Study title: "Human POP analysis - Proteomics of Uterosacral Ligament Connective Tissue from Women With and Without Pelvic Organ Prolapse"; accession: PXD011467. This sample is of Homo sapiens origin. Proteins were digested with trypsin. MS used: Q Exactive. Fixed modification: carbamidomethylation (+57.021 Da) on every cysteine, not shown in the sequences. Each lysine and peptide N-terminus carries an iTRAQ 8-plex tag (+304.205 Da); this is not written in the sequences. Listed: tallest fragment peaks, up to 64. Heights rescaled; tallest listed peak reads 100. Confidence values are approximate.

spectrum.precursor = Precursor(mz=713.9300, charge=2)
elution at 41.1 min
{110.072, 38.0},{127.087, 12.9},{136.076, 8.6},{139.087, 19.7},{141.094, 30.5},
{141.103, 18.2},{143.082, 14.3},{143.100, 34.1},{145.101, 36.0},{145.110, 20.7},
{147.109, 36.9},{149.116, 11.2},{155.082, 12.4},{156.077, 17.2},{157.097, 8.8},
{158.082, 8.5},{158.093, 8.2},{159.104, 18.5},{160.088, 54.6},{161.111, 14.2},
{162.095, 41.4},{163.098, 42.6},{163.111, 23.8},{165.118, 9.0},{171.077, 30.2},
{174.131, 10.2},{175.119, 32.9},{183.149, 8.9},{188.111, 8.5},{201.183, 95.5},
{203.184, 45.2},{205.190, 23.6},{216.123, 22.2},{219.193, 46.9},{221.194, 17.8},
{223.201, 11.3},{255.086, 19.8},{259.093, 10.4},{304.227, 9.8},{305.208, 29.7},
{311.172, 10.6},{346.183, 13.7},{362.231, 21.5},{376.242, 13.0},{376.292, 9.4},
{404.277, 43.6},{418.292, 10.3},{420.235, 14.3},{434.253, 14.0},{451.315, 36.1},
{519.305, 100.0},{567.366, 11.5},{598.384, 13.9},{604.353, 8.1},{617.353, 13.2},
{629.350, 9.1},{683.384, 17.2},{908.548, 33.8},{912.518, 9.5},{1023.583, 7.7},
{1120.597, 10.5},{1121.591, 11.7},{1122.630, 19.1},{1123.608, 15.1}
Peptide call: VDPVNFK
Conf.: probable, 90%
PTMs: only the fixed ones | Precursor error: +0.9 ppm | Share of listed intensity explained: 19% | Bond coverage: 4 of 6 | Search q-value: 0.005 | Precursor neutral mass: 1425.845 Da | Stretches of unproven order: P3-N5
Peaks accounted for:
  451.315 y1
  598.384 y2
  908.548 y5
  1023.583 y6
  404.277 b1
  519.305 b2
  305.208 whole tag